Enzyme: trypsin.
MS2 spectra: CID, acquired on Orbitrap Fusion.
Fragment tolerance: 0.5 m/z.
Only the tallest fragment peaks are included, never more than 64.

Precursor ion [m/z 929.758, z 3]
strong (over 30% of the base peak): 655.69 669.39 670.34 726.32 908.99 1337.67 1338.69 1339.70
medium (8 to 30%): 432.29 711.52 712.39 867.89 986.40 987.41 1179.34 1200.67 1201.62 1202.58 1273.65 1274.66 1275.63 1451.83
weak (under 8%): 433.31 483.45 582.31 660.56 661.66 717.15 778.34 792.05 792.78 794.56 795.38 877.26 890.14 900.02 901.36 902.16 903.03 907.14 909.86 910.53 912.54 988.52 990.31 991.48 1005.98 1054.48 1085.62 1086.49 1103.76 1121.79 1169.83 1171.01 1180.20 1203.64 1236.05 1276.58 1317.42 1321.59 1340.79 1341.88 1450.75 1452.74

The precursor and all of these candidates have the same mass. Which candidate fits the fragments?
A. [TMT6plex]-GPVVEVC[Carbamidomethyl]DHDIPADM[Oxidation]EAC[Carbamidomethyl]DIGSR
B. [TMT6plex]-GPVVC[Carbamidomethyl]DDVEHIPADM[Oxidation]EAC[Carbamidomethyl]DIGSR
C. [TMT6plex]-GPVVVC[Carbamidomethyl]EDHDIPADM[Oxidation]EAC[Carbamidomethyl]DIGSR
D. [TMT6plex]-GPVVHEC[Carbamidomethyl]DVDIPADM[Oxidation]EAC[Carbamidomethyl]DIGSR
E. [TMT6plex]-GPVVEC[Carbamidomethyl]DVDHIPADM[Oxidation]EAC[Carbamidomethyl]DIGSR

E, that is, [TMT6plex]-GPVVEC[Carbamidomethyl]DVDHIPADM[Oxidation]EAC[Carbamidomethyl]DIGSR. Number of matched b and y ions: 17 for A, 16 for B, 16 for C, 15 for D and 20 for E.

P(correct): 0.99
Labelled peaks: 432.29 = y(4); 433.31 = y(4) M+1; 483.45 = b(3); 582.31 = b(4); 669.39 = y(12)^2 or b(10)^2; 711.52 = b(5); 778.34 = y(7); 794.56 = y(14)^2; 867.89 = b(14)^2; 901.36 = y(16)^2; 986.40 = b(7); 1054.48 = y(9); 1085.62 = b(8); 1103.76 = y(19)^2; 1200.67 = b(9); 1337.67 = b(10) or y(12)